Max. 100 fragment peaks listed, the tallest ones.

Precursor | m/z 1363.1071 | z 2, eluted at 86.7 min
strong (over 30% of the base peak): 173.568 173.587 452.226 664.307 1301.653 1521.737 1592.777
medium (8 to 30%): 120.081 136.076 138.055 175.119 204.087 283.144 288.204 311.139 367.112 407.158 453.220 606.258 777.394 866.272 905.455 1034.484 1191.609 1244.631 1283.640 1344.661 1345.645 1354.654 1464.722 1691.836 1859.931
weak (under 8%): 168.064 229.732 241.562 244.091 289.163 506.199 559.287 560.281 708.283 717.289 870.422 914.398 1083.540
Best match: YFYDQC(+45.99)PAVAGYGPIEQLPDYNR
Posterior probability: 99%
Next best: n/a
Modified residues: methylthio (MMTS) blocking on C6
Calculated monoisotopic mass: 2724.1989 Da
Precursor mass error: +0.3 ppm
Explained intensity: 68%
Protein's organism: Mus musculus
Neutral mass: 2724.200 Da
Order taken from the database: Y1-F2, Y3-Q5, P7-A8, P14-I15, P19-D20
Ions assigned: 120.081 is imm. F; 136.076 is imm. Y; 175.119 is y1; 244.091 is DQ internal; 283.144 is a2; 289.163 is y2; 311.139 is b2; 407.158 is YDQ internal; 452.226 is y3; 559.287 is PAVAGY internal; 664.307 is y5; 717.289 is b5; 777.394 is y6; 905.455 is y7; 1034.484 is y8; 1244.631 is y10; 1283.640 is y11-H2O; 1301.653 is y11; 1464.722 is y12; 1521.737 is y13; 1592.777 is y14; 1691.836 is y15; 1859.931 is y17

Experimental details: The sample analysed here came from Mus musculus. Recorded for this sample: material: lacrimal gland; strain: NOR/LtJ (NOD-derived); health: Sjögren's disease model (dry eye); time: 38 weeks of age; extract: urea lysate, S-Trap tryptic digest. The digestion used trypsin. Spectra were acquired by HCD fragmentation; the instrument was Orbitrap Fusion ETD.